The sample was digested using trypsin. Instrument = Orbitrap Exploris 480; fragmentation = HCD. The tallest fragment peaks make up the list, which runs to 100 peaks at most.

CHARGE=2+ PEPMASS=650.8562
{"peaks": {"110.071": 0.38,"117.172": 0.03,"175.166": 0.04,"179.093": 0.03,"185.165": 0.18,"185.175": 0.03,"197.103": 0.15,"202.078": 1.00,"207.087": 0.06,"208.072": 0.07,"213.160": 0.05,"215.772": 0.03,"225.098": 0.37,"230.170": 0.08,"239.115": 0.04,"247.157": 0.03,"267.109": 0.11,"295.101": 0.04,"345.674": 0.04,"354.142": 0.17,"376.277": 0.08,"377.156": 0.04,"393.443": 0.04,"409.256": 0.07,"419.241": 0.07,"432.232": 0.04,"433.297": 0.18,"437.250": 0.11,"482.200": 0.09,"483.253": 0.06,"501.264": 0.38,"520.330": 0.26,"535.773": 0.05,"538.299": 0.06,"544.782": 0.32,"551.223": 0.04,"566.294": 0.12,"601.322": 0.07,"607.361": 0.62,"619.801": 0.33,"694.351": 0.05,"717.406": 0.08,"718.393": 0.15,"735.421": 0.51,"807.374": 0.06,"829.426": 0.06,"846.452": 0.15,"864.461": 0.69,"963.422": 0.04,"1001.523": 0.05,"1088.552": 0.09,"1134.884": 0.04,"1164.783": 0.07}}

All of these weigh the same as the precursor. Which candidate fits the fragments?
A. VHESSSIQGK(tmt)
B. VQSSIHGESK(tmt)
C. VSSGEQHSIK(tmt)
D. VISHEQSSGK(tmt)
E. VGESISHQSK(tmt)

Choice D, VISHEQSSGK(tmt).

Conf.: 99%
Matched peaks: 376.277 -> y1 +K(tmt) | 433.297 -> y2 +G | 520.330 -> y3 +S | 607.361 -> y4 +S | 735.421 -> y5 +Q | 864.461 -> y6 +E | 1001.523 -> y7 +H | 501.264 -> y7++ | 1088.552 -> y8 +S | 544.782 -> y8++ | 601.322 -> y9++ +I | 213.160 -> b2 +VI | 437.250 -> b4 +SH | 566.294 -> b5 +E | 694.351 -> b6 +Q | 717.406 -> y5-H2O | 718.393 -> y5-NH3 | 846.452 -> y6-H2O | 535.773 -> y8-H2O++ | 419.241 -> b4-H2O | 185.165 -> a2 | 409.256 -> a4 | 538.299 -> a5 | 197.103 -> internal SH-CO | 207.087 -> internal SH-H2O | 225.098 -> internal SH | 239.115 -> internal HE-CO | 267.109 -> internal HE | 354.142 -> internal SHE | 482.200 -> internal SHEQ | 110.071 -> immonium H | 230.170 -> whole tag